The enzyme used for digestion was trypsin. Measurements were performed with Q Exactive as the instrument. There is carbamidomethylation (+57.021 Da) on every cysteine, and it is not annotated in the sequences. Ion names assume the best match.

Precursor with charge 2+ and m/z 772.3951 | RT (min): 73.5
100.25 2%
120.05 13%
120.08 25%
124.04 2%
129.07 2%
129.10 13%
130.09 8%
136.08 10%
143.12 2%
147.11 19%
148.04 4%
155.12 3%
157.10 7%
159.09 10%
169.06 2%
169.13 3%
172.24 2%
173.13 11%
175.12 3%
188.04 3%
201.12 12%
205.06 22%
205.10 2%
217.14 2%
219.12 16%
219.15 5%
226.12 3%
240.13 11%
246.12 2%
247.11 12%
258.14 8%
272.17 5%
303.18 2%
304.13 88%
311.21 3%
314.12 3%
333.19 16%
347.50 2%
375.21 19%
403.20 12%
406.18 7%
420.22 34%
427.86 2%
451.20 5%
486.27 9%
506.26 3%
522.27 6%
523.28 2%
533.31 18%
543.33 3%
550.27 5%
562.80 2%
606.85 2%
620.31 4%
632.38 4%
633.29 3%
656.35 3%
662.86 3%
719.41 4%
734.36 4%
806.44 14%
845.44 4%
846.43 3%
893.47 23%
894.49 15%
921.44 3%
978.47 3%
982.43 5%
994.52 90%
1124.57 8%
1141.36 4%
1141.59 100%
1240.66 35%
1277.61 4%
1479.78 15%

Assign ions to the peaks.
y1 = 147.11; y2 = 333.19; y3 = 420.22; y4 = 533.31; y5 = 632.38; y6 = 719.41; y7 = 806.44; y8 = 893.47; y9 = 994.52; y10 = 1141.59; y11 = 1240.66; b2 = 157.10; b3 = 304.13; b4 = 403.20; b5 = 550.27; b11 = 1124.57; y1-NH3 = 130.09; b3-CH4SO = 240.13; b5-CH4SO = 486.27; a2 = 129.10; a4 = 375.21; a5 = 522.27; int LS-CO = 173.13; int LS = 201.12; int GM(+15.99) = 205.06; int M(+15.99)V-CO = 219.12; int M(+15.99)V = 247.11; int GM(+15.99)VF = 451.20; immonium F = 120.08; immonium W = 159.09

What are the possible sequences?
VGM(+15.99)VFTSSSVLSWK, 99%

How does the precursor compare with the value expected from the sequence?
Expected m/z 772.3949; deviation +0.3 ppm.

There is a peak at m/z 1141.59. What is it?
For m/z 1141.59, the assignment is y10: the last 10 residues (FTSSSVLSWK), charge 1+.

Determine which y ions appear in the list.
y1, y2, y3, y4, y5, y6, y7, y8, y9, y10 and y11.